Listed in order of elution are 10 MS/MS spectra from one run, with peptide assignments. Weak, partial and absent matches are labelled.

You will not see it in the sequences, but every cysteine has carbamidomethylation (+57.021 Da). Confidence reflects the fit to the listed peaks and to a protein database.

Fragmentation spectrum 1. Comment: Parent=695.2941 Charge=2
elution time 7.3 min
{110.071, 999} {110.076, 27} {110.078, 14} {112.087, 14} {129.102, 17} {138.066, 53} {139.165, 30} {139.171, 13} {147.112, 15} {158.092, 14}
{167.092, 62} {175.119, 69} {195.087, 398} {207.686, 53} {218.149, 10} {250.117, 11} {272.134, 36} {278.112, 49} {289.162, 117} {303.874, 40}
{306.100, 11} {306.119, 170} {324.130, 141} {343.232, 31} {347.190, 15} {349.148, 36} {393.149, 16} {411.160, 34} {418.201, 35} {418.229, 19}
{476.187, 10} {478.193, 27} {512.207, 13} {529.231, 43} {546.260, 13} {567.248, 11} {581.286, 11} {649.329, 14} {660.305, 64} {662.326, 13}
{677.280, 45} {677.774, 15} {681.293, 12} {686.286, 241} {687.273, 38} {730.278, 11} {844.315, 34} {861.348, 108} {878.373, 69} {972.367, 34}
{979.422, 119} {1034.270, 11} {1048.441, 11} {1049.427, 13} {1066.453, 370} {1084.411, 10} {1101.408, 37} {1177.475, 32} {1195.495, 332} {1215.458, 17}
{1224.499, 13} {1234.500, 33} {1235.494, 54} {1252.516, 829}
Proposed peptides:
  HGESTW[Dioxidation]NQENR | very likely
Molecular formula: C55H80N20O23 | Monoisotopic mass: 1388.5705 Da | Stretches of unproven order: none
Ions assigned:
m/z 175.119: y1
m/z 289.162: y2
m/z 418.201: y3
m/z 546.260: y4
m/z 660.305: y5
m/z 878.373: y6
m/z 979.422: y7
m/z 1066.453: y8
m/z 1195.495: y9
m/z 1252.516: y10
m/z 195.087: b2
m/z 324.130: b3
m/z 411.160: b4
m/z 512.207: b5
m/z 730.278: b6
m/z 844.315: b7
m/z 1215.458: b10
m/z 158.092: y1-NH3
m/z 272.134: y2-NH3
m/z 529.231: y4-NH3
m/z 861.348: y6-NH3
m/z 1048.441: y8-H2O
m/z 1049.427: y8-NH3
m/z 1177.475: y9-H2O
m/z 1234.500: y10-H2O
m/z 1235.494: y10-NH3
m/z 306.119: b3-H2O
m/z 393.149: b4-H2O
m/z 167.092: a2
m/z 686.286: precursor-H2O(2+)
m/z 110.071: immonium H
m/z 112.087: immonium R-NH3

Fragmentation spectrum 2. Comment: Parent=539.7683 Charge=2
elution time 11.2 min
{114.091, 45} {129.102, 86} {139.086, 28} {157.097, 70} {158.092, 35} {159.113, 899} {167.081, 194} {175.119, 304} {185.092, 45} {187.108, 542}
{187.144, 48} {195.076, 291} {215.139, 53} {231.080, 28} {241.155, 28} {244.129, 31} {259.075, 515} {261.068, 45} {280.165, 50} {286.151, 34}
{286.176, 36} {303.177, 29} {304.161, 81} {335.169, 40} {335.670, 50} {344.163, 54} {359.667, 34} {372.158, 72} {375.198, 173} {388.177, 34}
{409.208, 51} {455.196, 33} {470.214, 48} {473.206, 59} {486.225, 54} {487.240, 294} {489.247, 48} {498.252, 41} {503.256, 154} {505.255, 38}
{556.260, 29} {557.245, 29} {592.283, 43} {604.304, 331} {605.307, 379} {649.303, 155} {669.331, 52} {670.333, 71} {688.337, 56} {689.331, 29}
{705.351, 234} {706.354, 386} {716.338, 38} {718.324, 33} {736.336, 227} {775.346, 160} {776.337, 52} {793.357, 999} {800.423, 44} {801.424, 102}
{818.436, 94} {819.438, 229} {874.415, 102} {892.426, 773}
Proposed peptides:
  SVVGSGSW[Oxidation]QR | very likely
Molecular formula: C45H71N15O16 | Monoisotopic mass: 1077.5203 Da | Stretches of unproven order: S1-V2
Ions assigned:
m/z 175.119: y1
m/z 303.177: y2
m/z 505.255: y3
m/z 592.283: y4
m/z 649.303: y5
m/z 736.336: y6
m/z 793.357: y7
m/z 892.426: y8
m/z 187.108: b2
m/z 286.176: b3
m/z 158.092: y1-NH3
m/z 286.151: y2-NH3
m/z 718.324: y6-H2O
m/z 359.667: y6-H2O(2+)
m/z 775.346: y7-H2O
m/z 776.337: y7-NH3
m/z 388.177: y7-H2O(2+)
m/z 874.415: y8-H2O
m/z 487.240: y9-H2O(2+)
m/z 159.113: a2
m/z 129.102: internal-VG-CO
m/z 157.097: internal-VG
m/z 244.129: internal-VGS

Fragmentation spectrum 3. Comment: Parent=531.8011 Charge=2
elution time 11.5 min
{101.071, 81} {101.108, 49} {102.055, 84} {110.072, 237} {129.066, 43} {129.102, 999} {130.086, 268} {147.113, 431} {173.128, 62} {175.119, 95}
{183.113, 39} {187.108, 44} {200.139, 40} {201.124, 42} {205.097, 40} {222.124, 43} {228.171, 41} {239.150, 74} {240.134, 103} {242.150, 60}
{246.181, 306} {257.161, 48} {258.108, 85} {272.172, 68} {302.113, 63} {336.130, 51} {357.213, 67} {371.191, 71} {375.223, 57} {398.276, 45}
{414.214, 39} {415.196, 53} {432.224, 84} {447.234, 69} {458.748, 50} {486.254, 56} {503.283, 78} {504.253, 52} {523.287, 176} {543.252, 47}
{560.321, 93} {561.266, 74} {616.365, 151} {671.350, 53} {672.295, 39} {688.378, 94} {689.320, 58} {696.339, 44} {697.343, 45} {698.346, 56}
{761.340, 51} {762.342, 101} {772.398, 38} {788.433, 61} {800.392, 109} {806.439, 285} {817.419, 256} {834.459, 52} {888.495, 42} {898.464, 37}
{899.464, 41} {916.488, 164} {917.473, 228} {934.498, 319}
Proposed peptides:
  KQW[Trp->Kynurenin]LQEVK | very likely
Molecular formula: C48H79N13O14 | Monoisotopic mass: 1061.5869 Da | Stretches of unproven order: none
Ions assigned:
m/z 147.113: y1
m/z 246.181: y2
m/z 375.223: y3
m/z 503.283: y4
m/z 616.365: y5
m/z 806.439: y6
m/z 934.498: y7
m/z 257.161: b2
m/z 447.234: b3
m/z 560.321: b4
m/z 688.378: b5
m/z 817.419: b6
m/z 916.488: b7
m/z 458.748: b7(2+)
m/z 129.102: y1-H2O
m/z 130.086: y1-NH3
m/z 228.171: y2-H2O
m/z 357.213: y3-H2O
m/z 486.254: y4-NH3
m/z 788.433: y6-H2O
m/z 917.473: y7-NH3
m/z 239.150: b2-H2O
m/z 240.134: b2-NH3
m/z 671.350: b5-NH3
m/z 800.392: b6-NH3
m/z 899.464: b7-NH3
m/z 101.108: a1
m/z 888.495: a7
m/z 523.287: precursor-NH3(2+)
m/z 242.150: internal-LQ
m/z 258.108: internal-QE
m/z 371.191: internal-LQE
m/z 432.224: internal-QW[Trp->Kynurenin]L
m/z 561.266: internal-W[Trp->Kynurenin]LQE
m/z 101.071: immonium Q
m/z 102.055: immonium E

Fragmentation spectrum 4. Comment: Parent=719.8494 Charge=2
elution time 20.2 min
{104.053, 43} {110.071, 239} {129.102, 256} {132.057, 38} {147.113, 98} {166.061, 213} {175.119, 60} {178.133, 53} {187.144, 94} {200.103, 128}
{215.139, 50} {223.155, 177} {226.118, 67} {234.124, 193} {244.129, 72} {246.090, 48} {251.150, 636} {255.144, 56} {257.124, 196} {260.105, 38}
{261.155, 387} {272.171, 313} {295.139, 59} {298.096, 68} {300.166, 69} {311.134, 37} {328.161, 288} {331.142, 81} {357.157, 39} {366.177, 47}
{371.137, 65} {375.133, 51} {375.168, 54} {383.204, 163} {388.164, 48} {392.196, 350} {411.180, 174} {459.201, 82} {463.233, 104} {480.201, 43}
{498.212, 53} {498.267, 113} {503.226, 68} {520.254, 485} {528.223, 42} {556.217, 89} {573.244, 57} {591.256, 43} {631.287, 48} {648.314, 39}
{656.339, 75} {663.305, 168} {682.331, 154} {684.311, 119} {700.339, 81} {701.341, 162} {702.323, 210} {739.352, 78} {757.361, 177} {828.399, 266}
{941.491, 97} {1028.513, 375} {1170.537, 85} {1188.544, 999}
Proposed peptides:
  LHCSIAGW[Oxidation]PEPR | likely
Ions assigned:
m/z 175.119: y1
m/z 272.171: y2
m/z 498.267: y4
m/z 700.339: y5
m/z 757.361: y6
m/z 828.399: y7
m/z 941.491: y8
m/z 1028.513: y9
m/z 1188.544: y10
m/z 663.305: y11(2+)
m/z 251.150: b2
m/z 411.180: b3
m/z 498.212: b4
m/z 682.331: b6
m/z 739.352: b7
m/z 255.144: y2-NH3
m/z 383.204: y3-H2O
m/z 1170.537: y10-H2O
m/z 480.201: b4-H2O
m/z 223.155: a2
m/z 298.096: internal-HC
m/z 331.142: internal-AGW[Oxidation]
m/z 357.157: internal-GW[Oxidation]P
m/z 110.071: immonium H

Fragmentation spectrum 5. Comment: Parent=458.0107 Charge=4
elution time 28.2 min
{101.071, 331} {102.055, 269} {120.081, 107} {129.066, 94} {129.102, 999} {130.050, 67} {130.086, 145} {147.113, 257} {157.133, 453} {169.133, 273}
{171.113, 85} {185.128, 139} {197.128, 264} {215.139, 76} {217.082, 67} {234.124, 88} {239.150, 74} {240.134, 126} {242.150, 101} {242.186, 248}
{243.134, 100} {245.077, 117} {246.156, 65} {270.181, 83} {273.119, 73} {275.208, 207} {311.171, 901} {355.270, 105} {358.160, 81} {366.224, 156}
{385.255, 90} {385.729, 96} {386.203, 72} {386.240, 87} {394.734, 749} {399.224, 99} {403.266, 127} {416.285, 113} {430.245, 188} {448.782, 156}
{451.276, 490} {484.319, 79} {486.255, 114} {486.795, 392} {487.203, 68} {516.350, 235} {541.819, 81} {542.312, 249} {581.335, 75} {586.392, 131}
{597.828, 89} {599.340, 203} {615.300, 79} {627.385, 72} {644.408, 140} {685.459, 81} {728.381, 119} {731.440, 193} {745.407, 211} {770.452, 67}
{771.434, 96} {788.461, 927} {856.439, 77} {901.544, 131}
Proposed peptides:
  EVEKIEQNGLALIQNK via the M+3 peak | toss-up
Ions assigned:
m/z 147.113: y1
m/z 358.160: b3
m/z 486.255: b4
m/z 599.340: b5
m/z 728.381: b6
m/z 856.439: b7
m/z 129.102: y1-H2O
m/z 130.086: y1-NH3
m/z 102.055: a1
m/z 101.071: immonium Q

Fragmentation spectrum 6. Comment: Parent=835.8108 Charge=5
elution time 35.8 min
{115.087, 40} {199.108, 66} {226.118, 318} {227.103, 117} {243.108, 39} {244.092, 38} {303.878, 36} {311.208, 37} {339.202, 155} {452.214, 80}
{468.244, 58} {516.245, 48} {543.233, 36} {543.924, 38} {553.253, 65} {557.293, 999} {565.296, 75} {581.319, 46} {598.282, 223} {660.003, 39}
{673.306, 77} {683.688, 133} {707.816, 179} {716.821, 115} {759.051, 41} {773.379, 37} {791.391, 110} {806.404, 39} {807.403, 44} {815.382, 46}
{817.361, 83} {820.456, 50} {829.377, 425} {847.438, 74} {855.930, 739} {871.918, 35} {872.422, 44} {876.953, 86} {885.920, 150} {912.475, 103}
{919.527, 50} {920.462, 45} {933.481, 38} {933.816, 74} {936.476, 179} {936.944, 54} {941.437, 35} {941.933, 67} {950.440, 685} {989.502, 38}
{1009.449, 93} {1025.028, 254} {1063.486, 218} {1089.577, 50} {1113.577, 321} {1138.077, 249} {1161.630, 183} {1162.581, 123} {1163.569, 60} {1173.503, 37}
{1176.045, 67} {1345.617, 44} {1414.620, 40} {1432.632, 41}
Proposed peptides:
  RCPEHLTDHGAASPQLEPEPQIPSGQLDPGPRPPSYSR via the M+1 peak | very likely
Molecular formula: C179H277N55O59S | Monoisotopic mass: 4173.0086 Da | Stretches of unproven order: R1-E4, H5-D8, H9-A12, P14-Q15, P18-E19, P20-Q21, S24-D28, P29-R38
Ions assigned:
m/z 1113.577: y10
m/z 557.293: y10(2+)
m/z 807.403: y15(2+)
m/z 855.930: y16(2+)
m/z 912.475: y17(2+)
m/z 1025.028: y19(2+)
m/z 683.688: y19(3+)
m/z 1138.077: y21(2+)
m/z 759.051: y21(3+)
m/z 543.233: b4
m/z 1009.449: b8
m/z 673.306: b12(2+)
m/z 1432.632: b13
m/z 716.821: b13(2+)
m/z 829.377: b15(2+)
m/z 553.253: b15(3+)
m/z 885.920: b16(2+)
m/z 950.440: b17(2+)
m/z 1063.486: b19(2+)
m/z 1176.045: b21(2+)
m/z 1414.620: b13-H2O
m/z 707.816: b13-H2O(2+)
m/z 941.437: b17-H2O(2+)
m/z 941.933: b17-NH3(2+)
m/z 199.108: internal-PE-CO
m/z 226.118: internal-PQ
m/z 227.103: internal-PE
m/z 339.202: internal-PQL
m/z 452.214: internal-PEPQ
m/z 468.244: internal-PQLE
m/z 565.296: internal-PQLEP
m/z 598.282: internal-PSGQLD

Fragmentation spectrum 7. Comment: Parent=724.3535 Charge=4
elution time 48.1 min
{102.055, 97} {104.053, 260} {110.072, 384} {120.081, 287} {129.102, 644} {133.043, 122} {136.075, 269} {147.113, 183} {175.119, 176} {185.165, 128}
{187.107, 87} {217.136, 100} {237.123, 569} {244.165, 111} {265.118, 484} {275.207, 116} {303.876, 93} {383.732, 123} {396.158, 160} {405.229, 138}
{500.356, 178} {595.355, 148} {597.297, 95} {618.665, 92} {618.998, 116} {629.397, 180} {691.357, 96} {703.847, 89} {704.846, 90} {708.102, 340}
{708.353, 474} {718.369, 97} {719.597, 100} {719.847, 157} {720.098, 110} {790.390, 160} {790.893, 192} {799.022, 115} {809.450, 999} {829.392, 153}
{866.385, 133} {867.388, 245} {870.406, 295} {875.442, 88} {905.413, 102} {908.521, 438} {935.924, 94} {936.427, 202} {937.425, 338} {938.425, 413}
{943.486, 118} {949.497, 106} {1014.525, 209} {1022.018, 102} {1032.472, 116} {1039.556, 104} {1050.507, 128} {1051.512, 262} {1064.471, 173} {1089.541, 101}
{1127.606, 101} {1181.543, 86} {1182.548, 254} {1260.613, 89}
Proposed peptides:
  RFM[Oxidation]GNSSEDALDRELAFGDHELVIR via the M+1 peak | toss-up
Ions assigned:
m/z 175.119: y1
m/z 500.356: y4
m/z 629.397: y5
m/z 383.732: y6(2+)
m/z 618.665: y16(3+)
m/z 1064.471: b19(2+)
m/z 691.357: y12-NH3(2+)
m/z 708.102: precursor-CH4SO(4+)
m/z 719.597: precursor-H2O(4+)
m/z 719.847: precursor-NH3(4+)
m/z 102.055: immonium E
m/z 104.053: immonium M
m/z 110.072: immonium H
m/z 120.081: immonium F
m/z 618.998: y16(3+) isotope
m/z 708.353: precursor-CH4SO(4+) isotope
m/z 720.098: precursor-NH3(4+) isotope

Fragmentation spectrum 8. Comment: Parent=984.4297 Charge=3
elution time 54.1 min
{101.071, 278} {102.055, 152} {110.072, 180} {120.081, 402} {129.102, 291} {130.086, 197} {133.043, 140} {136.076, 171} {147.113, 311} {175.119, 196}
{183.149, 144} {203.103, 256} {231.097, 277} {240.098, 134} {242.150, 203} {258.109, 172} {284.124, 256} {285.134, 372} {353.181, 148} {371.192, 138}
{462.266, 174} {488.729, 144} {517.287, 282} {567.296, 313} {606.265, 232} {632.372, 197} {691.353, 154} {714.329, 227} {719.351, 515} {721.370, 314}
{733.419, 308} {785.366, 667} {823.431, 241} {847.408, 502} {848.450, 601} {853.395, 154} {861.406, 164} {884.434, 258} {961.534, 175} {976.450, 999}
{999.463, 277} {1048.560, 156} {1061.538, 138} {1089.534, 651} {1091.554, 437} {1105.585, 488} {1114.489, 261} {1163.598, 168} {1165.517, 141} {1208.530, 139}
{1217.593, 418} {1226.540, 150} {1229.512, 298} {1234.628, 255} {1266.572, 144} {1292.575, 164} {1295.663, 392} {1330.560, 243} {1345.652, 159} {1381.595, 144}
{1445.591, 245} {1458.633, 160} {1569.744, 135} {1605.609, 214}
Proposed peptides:
  FHSSFLQELQQCDTDDDVAM[Oxidation]CFIK via the M+1 peak | near certain
Molecular formula: C126H188N32O44S3 | Monoisotopic mass: 2949.2619 Da | Stretches of unproven order: F1-H2, S3-F5, C21-I23
Ions assigned:
m/z 147.113: y1
m/z 567.296: y4
m/z 714.329: y5
m/z 785.366: y6
m/z 884.434: y7
m/z 999.463: y8
m/z 1114.489: y9
m/z 1229.512: y10
m/z 1330.560: y11
m/z 1445.591: y12
m/z 1605.609: y13
m/z 285.134: b2
m/z 606.265: b5
m/z 719.351: b6
m/z 847.408: b7
m/z 976.450: b8
m/z 488.729: b8(2+)
m/z 1089.534: b9
m/z 1217.593: b10
m/z 1345.652: b11
m/z 129.102: y1-H2O
m/z 130.086: y1-NH3
m/z 721.370: y6-CH4SO
m/z 1165.517: y10-CH4SO
m/z 1266.572: y11-CH4SO
m/z 1381.595: y12-CH4SO
m/z 691.353: a6
m/z 1061.538: a9
m/z 240.098: internal-QE-H2O
m/z 242.150: internal-LQ
m/z 258.109: internal-QE
m/z 353.181: internal-LQE-H2O
m/z 371.192: internal-LQE
m/z 101.071: immonium Q
m/z 102.055: immonium E
m/z 110.072: immonium H
m/z 120.081: immonium F
m/z 133.043: immonium C(cam)

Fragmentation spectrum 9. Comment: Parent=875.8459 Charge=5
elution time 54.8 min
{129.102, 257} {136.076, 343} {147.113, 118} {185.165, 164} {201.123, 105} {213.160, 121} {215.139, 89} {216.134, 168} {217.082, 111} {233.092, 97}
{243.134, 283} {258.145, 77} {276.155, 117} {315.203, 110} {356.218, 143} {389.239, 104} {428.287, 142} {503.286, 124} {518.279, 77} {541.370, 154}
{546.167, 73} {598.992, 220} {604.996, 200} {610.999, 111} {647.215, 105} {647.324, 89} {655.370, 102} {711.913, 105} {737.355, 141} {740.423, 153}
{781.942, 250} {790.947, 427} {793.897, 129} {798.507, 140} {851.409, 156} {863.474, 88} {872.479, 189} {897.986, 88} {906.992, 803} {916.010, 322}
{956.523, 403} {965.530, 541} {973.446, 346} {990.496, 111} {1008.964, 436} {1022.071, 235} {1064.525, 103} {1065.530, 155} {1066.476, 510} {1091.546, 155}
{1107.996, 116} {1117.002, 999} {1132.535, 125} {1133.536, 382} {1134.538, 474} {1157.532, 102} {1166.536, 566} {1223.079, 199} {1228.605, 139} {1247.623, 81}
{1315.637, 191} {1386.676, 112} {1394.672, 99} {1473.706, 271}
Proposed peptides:
  SKVILKEPGLEDLGTYSVIVTDADEDISASHTLTEEELEK via the M+1 peak | near certain
Molecular formula: C190H309N45O72 | Monoisotopic mass: 4373.1901 Da | Stretches of unproven order: S1-K2, K6-E7, P8-D12, D24-E25, L33-E35
Ions assigned:
m/z 147.113: y1
m/z 276.155: y2
m/z 389.239: y3
m/z 518.279: y4
m/z 647.324: y5
m/z 990.496: y8
m/z 1091.546: y9
m/z 1228.605: y10
m/z 1315.637: y11
m/z 1386.676: y12
m/z 1473.706: y13
m/z 737.355: y13(2+)
m/z 793.897: y14(2+)
m/z 851.409: y15(2+)
m/z 973.446: y17(2+)
m/z 1008.964: y18(2+)
m/z 1066.476: y19(2+)
m/z 1117.002: y20(2+)
m/z 1166.536: y21(2+)
m/z 1223.079: y22(2+)
m/z 216.134: b2
m/z 315.203: b3
m/z 428.287: b4
m/z 541.370: b5
m/z 798.507: b7
m/z 655.370: b12(2+)
m/z 711.913: b13(2+)
m/z 740.423: b14(2+)
m/z 790.947: b15(2+)
m/z 872.479: b16(2+)
m/z 610.999: b17(3+)
m/z 965.530: b18(2+)
m/z 1022.071: b19(2+)
m/z 129.102: y1-H2O
m/z 258.145: y2-H2O
m/z 1107.996: y20-H2O(2+)
m/z 1157.532: y21-H2O(2+)
m/z 781.942: b15-H2O(2+)
m/z 863.474: b16-H2O(2+)
m/z 906.992: b17-H2O(2+)
m/z 956.523: b18-H2O(2+)
m/z 185.165: internal-VI-CO
m/z 201.123: internal-VT
m/z 213.160: internal-VI
m/z 215.139: internal-TL
m/z 217.082: internal-TD
m/z 243.134: internal-LE
m/z 136.076: immonium Y

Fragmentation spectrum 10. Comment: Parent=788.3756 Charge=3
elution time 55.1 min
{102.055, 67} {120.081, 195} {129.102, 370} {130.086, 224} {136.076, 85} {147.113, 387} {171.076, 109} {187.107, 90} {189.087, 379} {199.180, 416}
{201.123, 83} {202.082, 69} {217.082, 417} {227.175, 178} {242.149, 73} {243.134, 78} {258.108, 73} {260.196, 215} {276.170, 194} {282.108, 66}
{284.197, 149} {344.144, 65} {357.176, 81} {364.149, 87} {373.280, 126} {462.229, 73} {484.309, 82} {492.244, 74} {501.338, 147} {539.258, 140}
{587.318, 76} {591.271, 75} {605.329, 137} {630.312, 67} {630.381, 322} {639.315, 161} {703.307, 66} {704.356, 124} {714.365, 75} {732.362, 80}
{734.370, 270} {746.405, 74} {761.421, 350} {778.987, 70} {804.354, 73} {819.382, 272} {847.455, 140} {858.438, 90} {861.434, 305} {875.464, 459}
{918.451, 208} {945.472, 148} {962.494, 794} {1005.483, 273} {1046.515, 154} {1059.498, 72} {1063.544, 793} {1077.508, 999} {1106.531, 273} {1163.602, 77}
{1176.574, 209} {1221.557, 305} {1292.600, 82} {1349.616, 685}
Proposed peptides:
  SEFKLEIDDLSSSM[Oxidation]ESVSKSK via the M+1 peak | very likely
Molecular formula: C99H164N24O40S | Monoisotopic mass: 2361.1257 Da | Stretches of unproven order: S1-E2, L10-S11, S12-S20
Ions assigned:
m/z 147.113: y1
m/z 217.082: b2
m/z 364.149: b3
m/z 492.244: b4
m/z 605.329: b5
m/z 734.370: b6
m/z 847.455: b7
m/z 1077.508: b9
m/z 539.258: b9(2+)
m/z 639.315: b11(2+)
m/z 129.102: y1-H2O
m/z 130.086: y1-NH3
m/z 746.405: y7-H2O
m/z 587.318: b5-H2O
m/z 1059.498: b9-H2O
m/z 630.312: b11-H2O(2+)
m/z 189.087: a2
m/z 344.144: internal-IDD
m/z 484.309: internal-KLEI
m/z 102.055: immonium E
m/z 120.081: immonium F

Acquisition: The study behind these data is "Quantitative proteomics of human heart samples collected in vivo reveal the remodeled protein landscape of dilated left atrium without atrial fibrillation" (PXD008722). The sample originates from Homo sapiens. Sample details: material: right atrium biopsy; clinical group: mitral valve regurgitation; fraction: 9. Digestion enzyme: trypsin. Measured on Q Exactive (HCD).